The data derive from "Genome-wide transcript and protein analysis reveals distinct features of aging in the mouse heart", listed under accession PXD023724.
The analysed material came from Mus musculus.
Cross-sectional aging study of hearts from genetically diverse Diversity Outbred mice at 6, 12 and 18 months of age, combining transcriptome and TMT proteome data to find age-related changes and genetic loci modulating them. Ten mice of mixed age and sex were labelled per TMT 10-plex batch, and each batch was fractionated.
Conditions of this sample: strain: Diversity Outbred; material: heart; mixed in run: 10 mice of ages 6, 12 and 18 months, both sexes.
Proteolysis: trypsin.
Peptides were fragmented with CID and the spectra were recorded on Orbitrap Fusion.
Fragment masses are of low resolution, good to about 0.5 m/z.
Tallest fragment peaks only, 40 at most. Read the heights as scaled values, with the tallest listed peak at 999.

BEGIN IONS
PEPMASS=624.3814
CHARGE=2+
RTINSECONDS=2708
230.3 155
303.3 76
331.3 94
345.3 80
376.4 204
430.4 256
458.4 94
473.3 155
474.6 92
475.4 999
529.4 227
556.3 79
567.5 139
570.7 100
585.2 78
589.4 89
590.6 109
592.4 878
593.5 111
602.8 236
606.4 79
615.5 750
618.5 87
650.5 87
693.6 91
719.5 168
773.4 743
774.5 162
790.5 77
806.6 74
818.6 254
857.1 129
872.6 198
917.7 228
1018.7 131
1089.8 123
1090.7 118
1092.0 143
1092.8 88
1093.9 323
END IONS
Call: [+229.1629]-TVVEDVK[+229.1629]
Match confidence: very strong
PTMs: a TMT 6/10/11-plex tag on the N-terminus and a TMT 6/10/11-plex tag on K7
Formula: C50[13C]8H100N10[15N]2O17
Mass error: -4.5 ppm
Share of listed intensity explained: 54%
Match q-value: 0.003
Matched peaks:
* 475.4 = y2
* 615.5 = prec-H2O++
* 773.4 = b5
* 430.4 = b2
* 818.6 = y5
* 917.7 = y6
* 529.4 = b3
* 376.4 = y1
* 872.6 = b6
* 719.5 = y4
* 774.5 = b5 iso1
* 458.4 = y2-NH3
* 331.3 = b1
* 303.3 = a1